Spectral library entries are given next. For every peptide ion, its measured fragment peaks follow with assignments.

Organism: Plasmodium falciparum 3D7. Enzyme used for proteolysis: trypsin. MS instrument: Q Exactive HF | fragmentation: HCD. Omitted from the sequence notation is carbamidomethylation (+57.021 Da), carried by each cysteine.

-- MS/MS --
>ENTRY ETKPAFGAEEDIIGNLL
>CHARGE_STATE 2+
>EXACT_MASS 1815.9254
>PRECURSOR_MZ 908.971
#mz,Abund,annotation
127.050,9.8,
129.066,6.6,
129.092,5.2,
129.102,100.0,
132.101,5.7,y1
133.061,7.8,
136.075,19.9,
141.102,5.9,
147.112,5.5,
155.045,7.8,
155.118,7.6,
169.097,16.4,
171.113,6.6,
172.071,52.7,
183.113,18.9,
185.092,4.9,
185.164,5.9,
199.180,8.6,
200.139,36.9,
201.088,6.1,
201.123,10.6,
205.096,4.3,
212.102,4.9,
213.087,7.6,b2-H2O
215.139,5.1,
227.174,4.8,y2-H2O
228.134,17.7,
229.117,6.5,
230.149,10.2,
231.096,4.9,b2
240.134,22.3,
241.081,7.9,
245.075,7.5,
245.185,31.5,y2
257.160,12.1,
258.108,7.8,GAE internal
276.135,4.2,AFG internal
285.155,53.7,IGN internal
297.191,4.3,KPA internal
316.165,19.2,PAF internal
323.170,5.0,
341.181,6.4,b3-H2O
342.198,4.6,y3-NH3
353.218,22.7,
356.107,10.1,EED-H2O internal
358.162,6.2,EDI internal
370.243,12.5,
373.188,8.5,PAFG internal
374.120,13.2,EED internal
381.213,6.4,
387.156,4.3,
398.241,14.2,y4-H2O
399.236,5.2,
405.172,4.9,
416.227,6.0,
444.213,13.4,
445.150,4.8,
469.191,5.0,
487.202,4.6,EEDI internal
491.257,4.7,
502.176,11.8,
509.269,12.4,b5-H2O
512.310,4.7,y5-NH3
527.284,6.2,b5
573.262,16.4,PAFGAE internal
588.264,5.3,b11 2+
615.262,5.9,
622.297,8.4,
649.245,10.6,
656.338,19.8,b6-H2O
674.340,7.8,b6
701.355,4.5,b13 2+
702.306,14.6,
713.356,8.3,b7-H2O
751.840,11.3,
762.328,5.2,
784.398,14.1,b8-H2O
785.388,4.9,b8-NH3
799.322,9.5,
802.402,8.9,b8
817.338,63.6,
902.417,6.5,
913.430,10.5,b9-H2O
930.423,19.0,
945.432,11.1,
1042.476,5.9,b10-H2O
1043.495,8.8,
1046.466,8.4,
1058.508,9.7,
1059.488,6.5,
1100.505,7.1,
1139.498,4.3,
1157.509,25.0,b11-H2O
1159.536,6.0,
1175.517,45.5,b11
1243.584,4.8,
1252.604,4.8,
1270.584,13.3,b12-H2O
1288.605,18.6,b12
1289.589,12.1,
Confidence: 99%

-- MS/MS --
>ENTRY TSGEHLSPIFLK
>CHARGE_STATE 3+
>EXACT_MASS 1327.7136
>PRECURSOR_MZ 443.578
#mz,Abund,annotation
98.060,7.3,
101.071,6.7,
102.055,9.2,imm(E)
104.053,4.3,
110.072,78.8,imm(H)
115.087,5.5,
116.071,25.2,
117.066,5.8,
117.102,14.8,
120.081,100.0,imm(F)
127.087,3.9,
129.102,59.8,y1-H2O
130.049,4.3,
130.086,53.6,y1-NH3
136.075,24.3,
142.086,4.5,
143.082,12.4,
143.118,4.6,
145.061,4.6,
147.077,4.0,
147.113,63.1,y1
150.058,6.4,
157.133,5.5,
158.092,6.2,
159.076,5.2,
161.092,35.0,a2
166.061,4.3,
171.076,4.0,b2-H2O
171.113,4.3,
173.128,10.8,
175.119,19.3,
183.149,21.4,
187.108,35.5,
187.144,5.0,
189.086,10.3,b2
199.180,14.1,
200.139,8.6,
201.123,5.9,
211.108,9.3,
211.143,16.7,
218.149,6.3,
219.918,34.7,
219.944,5.3,
223.155,8.1,
227.176,11.8,
228.134,18.3,
229.155,4.4,
232.141,4.4,
233.165,15.3,
242.185,4.5,y2-H2O
249.097,5.3,
251.103,4.2,
251.150,18.2,
255.145,12.0,
260.197,25.1,y2
261.158,8.5,
267.110,8.7,
272.172,14.3,
276.134,9.6,
280.163,4.8,LSP-H2O internal
298.174,7.5,LSP internal
302.587,4.1,
306.119,8.3,GEH-H2O internal
319.109,4.4,
324.129,17.3,GEH internal
338.181,3.9,HLS internal
341.218,11.5,
358.213,14.0,PIF internal
383.166,11.9,
385.255,6.7,
385.719,7.5,
387.170,4.5,
393.150,4.4,
407.264,25.0,y3
411.162,18.3,SGEH internal
437.211,4.8,GEHL internal
445.246,7.2,SPIF internal
477.793,5.7,y8 2+
496.245,9.9,
506.235,5.2,
512.209,6.1,b5
513.314,11.3,
520.348,4.3,y4
524.246,21.8,
558.348,7.9,
593.267,8.9,
611.279,25.9,
617.405,11.6,y5
658.386,7.6,
660.383,46.5,
671.440,6.0,
704.438,11.6,y6
708.321,4.3,
712.325,4.6,b7
734.381,4.4,
771.413,8.7,
788.433,4.9,
817.520,4.9,y7
821.413,12.0,
968.479,4.7,
Confidence: 99%